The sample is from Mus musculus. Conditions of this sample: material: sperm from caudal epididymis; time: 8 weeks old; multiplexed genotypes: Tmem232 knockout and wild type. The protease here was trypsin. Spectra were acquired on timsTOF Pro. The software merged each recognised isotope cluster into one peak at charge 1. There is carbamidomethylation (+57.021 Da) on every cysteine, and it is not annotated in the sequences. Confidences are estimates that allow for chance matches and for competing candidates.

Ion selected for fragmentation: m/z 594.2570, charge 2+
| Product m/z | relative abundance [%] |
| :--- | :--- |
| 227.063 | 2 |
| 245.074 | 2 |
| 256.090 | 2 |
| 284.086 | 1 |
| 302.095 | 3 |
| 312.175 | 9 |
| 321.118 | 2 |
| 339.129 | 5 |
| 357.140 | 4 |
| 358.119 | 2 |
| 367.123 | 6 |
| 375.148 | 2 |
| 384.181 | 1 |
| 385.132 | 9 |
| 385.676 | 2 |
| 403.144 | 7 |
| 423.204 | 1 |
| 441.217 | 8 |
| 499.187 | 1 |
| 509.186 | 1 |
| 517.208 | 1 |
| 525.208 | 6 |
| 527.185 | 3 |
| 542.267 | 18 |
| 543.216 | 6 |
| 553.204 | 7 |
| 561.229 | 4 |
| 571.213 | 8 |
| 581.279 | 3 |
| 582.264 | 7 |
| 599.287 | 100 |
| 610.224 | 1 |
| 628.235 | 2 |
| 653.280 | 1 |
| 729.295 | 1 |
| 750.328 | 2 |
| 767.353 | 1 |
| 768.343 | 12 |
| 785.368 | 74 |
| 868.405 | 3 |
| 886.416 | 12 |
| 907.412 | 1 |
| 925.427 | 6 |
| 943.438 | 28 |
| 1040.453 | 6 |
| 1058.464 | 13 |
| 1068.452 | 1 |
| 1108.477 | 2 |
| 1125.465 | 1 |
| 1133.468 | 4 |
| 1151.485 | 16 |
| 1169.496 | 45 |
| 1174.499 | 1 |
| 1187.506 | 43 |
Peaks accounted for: 312.175 = y2+ +HR, 441.217 = y3+ +E, 542.267 = y4+ +T, 599.287 = y5+ +G, 785.368 = y6+ +W, 886.416 = y7+ +T, 943.438 = y8+ +G, 1058.464 = y9+ +D, 245.074 = b2+ +ED, 302.095 = b3+ +G, 403.144 = b4+ +T, 423.204 = y3-H2O+, 581.279 = y5-H2O+, 582.264 = y5-NH3+, 767.353 = y6-H2O+, 768.343 = y6-NH3+, 384.181 = y6-H2O++, 868.405 = y7-H2O+, 925.427 = y8-H2O+, 1040.453 = y9-H2O+, 227.063 = b2-H2O+, 284.086 = b3-H2O+, 385.132 = b4-H2O+, 571.213 = b5-H2O+, 628.235 = b6-H2O+, 729.295 = b7-H2O+, 375.148 = a4+, 1187.506 = p+
Suggested sequence: EDGTWGTEHR (prob. 0.99)
Modifications: none; Monoisotopic mass: 1186.5003 Da; Matched intensity: 75%; Taxon: Mus musculus; Measured neutral mass: 1186.499 Da